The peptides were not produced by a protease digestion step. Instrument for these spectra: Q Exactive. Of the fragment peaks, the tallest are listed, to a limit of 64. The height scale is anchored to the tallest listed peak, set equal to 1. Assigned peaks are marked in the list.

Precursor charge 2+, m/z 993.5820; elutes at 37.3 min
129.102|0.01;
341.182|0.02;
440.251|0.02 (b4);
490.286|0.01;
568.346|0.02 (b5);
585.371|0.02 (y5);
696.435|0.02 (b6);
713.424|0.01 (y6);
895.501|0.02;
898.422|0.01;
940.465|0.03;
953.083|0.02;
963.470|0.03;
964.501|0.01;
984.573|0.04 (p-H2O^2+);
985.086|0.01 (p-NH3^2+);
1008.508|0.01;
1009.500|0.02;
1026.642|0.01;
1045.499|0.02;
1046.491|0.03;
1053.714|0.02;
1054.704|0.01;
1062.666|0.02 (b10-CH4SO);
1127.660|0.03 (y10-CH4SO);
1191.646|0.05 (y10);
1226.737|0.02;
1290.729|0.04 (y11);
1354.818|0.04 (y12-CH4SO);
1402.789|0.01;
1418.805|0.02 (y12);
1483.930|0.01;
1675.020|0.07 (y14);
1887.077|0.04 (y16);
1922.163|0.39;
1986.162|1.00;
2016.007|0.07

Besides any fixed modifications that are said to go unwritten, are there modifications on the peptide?
Yes; oxidation on M9.

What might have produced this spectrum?
VPDKKKVAM(ox)LFQPTVLR
ID confidence: very strong, 99%

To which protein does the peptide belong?
Immunoglobulin-like domain-containing receptor 2 (ILDR2, Q71H61), residues 25 to 41.

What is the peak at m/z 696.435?
m/z 696.435 = b6; the first 6 residues (VPDKKK), charge 1+.